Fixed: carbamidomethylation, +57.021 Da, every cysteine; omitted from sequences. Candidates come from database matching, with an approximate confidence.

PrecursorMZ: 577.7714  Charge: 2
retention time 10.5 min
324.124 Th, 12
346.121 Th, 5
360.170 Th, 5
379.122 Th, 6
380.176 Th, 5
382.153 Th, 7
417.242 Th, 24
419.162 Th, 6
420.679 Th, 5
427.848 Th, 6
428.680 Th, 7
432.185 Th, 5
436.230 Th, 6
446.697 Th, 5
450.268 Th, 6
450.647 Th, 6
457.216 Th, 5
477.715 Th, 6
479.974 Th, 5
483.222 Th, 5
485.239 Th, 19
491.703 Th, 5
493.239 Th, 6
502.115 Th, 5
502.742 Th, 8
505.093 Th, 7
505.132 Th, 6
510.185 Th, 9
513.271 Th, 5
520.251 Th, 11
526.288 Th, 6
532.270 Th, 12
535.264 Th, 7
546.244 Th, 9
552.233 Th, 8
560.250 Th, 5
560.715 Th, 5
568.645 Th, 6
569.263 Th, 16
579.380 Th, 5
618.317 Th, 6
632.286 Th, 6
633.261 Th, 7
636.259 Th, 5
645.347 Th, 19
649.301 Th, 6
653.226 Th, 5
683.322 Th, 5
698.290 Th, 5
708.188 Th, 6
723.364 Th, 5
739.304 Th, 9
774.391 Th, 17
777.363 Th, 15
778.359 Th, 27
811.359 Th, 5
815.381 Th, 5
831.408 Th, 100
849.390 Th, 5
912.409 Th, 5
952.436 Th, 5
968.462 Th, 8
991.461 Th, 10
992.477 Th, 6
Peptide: DAHGELDLER (confident)
PTMs: none; Precursor mass error: -7.0 ppm; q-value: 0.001; Neutral mass: 1153.528 Da; Peptide ends: one end was not made by the enzyme
Peaks accounted for:
831.41 y(7)
417.24 y(3)
645.35 y(5)
774.39 y(6)
569.26 precursor-NH3^2
324.12 b(3)
532.27 y(4)
520.25 y(9)^2
510.19 b(5)
968.46 y(8)

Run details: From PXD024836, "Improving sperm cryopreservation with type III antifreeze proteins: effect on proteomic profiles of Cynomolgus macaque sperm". Sample details: organism: Macaca fascicularis; material: sperm. Peptides were generated by digestion with trypsin. Acquisition was done on timsTOF Pro.